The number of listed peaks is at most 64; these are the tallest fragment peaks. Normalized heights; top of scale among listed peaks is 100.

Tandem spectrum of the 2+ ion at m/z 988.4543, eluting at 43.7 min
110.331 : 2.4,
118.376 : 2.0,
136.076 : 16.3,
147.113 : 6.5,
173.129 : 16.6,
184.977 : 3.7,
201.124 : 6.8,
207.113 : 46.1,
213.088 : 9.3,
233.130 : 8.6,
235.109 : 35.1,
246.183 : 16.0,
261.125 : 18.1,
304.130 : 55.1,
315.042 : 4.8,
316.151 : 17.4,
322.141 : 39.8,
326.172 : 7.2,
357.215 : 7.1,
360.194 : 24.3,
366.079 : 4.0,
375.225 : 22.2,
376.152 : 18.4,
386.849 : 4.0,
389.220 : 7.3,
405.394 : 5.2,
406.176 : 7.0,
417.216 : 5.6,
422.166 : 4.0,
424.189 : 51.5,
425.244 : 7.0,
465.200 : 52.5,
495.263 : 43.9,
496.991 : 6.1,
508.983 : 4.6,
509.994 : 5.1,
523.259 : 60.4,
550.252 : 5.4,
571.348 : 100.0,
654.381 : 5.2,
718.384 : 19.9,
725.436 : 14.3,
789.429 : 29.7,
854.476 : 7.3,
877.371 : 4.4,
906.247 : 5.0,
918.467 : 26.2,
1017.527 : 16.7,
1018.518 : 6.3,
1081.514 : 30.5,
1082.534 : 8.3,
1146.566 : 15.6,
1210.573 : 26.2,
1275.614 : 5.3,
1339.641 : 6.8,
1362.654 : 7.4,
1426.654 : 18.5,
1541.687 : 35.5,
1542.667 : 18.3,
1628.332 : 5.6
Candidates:
#1 SFSIDSEEYEAM[Oxidation]PVEVK (confidence 0.99)
Modified residues: oxidation on M12
Molecular formula: C86H130N18O33S
Share of listed intensity explained: 61%
Bond coverage: 13 of 16
Neutral mass: 1974.894 Da
Marked peaks:
y1 147.113
y2 246.183
y3 375.225
y5 571.348
y6 718.384
y7 789.429
y8 918.467
y9 1081.514
y10 1210.573
y12 1426.654
y13 1541.687
b2 235.109
b3 322.141
b5 550.252
y3-H2O 357.215
y6-CH4SO 654.381
y9-CH4SO 1017.527
y10-CH4SO 1146.566
y11-CH4SO 1275.614
y12-CH4SO 1362.654
b3-H2O 304.130
b4-H2O 417.216
b8-H2O 877.371
a2 207.113
internal SI-CO 173.129
internal SI 201.124
internal SID 316.151
internal PVE 326.172
internal PVEV 425.244
immonium Y 136.076

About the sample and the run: Sampled organism(s): Homo sapiens. MS2 fragmentation method: HCD.